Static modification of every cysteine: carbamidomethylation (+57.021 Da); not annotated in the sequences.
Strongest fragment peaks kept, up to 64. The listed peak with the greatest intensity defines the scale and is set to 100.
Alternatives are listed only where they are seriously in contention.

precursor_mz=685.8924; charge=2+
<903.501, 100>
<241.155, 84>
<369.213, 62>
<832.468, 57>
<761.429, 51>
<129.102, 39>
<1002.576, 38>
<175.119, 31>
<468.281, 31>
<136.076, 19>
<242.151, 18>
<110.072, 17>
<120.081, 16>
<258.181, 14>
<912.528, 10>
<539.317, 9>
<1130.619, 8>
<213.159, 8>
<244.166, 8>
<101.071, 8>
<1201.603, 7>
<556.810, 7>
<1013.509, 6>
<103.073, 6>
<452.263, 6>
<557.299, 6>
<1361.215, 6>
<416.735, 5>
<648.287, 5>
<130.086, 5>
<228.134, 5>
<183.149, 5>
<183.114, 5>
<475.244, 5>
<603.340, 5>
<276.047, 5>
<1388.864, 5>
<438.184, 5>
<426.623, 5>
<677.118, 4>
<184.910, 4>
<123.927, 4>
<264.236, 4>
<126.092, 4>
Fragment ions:
m/z 175.12: y1
m/z 761.43: y7
m/z 832.47: y8
m/z 416.74: y8²⁺
m/z 903.50: y9
m/z 1002.58: y10
m/z 1130.62: y11
m/z 241.16: b2
m/z 369.21: b3
m/z 468.28: b4
m/z 539.32: b5
m/z 556.81: y11-H2O²⁺
m/z 557.30: y11-NH3²⁺
m/z 213.16: a2
m/z 228.13: internal QV
m/z 242.15: internal IQ
m/z 101.07: imm. Q
Candidate: (+27.99)-VIQVAAGSSNLKR
Estimated confidence: high
Not ruled out: -
Modifications: formylation on the N-terminus | Bond coverage: 6 of 12 | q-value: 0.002 | Measured neutral mass: 1369.770 Da | Order not fixed by the main ion series: V1-I2, G7-K12

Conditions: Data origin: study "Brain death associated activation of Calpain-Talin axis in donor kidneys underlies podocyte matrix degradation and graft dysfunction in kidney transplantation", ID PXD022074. Organism(s): Homo sapiens. Experimental condition: run type: fraction series; material: kidney cortex biopsy, pooled; fraction: gel slice 13. Proteins were digested with trypsin. Instrument used: Q Exactive HF.